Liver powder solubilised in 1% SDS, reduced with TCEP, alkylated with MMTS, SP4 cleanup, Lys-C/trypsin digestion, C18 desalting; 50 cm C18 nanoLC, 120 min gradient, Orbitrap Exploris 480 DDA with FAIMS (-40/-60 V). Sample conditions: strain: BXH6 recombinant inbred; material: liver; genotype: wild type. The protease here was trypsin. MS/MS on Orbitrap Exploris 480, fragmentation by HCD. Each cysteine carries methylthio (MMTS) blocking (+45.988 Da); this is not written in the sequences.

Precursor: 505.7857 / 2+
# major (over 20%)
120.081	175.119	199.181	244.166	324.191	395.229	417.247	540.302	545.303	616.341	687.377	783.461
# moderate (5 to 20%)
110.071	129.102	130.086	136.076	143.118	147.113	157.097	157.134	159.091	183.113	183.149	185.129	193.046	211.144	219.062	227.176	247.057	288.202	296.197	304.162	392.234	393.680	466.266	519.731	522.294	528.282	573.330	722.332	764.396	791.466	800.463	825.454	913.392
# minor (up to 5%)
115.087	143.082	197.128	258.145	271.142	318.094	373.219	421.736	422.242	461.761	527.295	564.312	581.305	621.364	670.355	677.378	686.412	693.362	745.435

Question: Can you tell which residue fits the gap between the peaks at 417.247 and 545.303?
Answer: Here the gap is 128.056, a match for glutamine (Q) with its residue mass of 128.059.

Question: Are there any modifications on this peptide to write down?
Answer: Yes. The peptide carries the following: cyclisation to pyroglutamate on the N-terminus.

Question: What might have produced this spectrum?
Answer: (-17.03)-QVLAAQLER, 99%

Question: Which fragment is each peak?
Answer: y5 616.34; y6 687.38; b3 324.19; y4 545.30; b4 395.23; y3 417.25; y1 175.12; y2 304.16; a2 183.11; internal LA 185.13; internal LA-CO 157.13; y7 800.46; a3 296.20; y4-NH3 528.28; b5 466.27; y4-H2O 527.30; y6-NH3 670.36; internal AAQ 271.14; internal AA-CO 115.09; internal AA 143.08

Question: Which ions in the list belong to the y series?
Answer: y1, y2, y3, y4, y5, y6 and y7.

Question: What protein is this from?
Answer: Aldehyde dehydrogenase family 16 member A1 (Aldh16a1, Q3T1L0), residues 604 to 612.

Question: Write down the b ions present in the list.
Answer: b3, b4 and b5.

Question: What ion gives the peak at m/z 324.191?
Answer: Assignment for m/z 324.191: b3, i.e. the first 3 residues (QVL), charge 1+.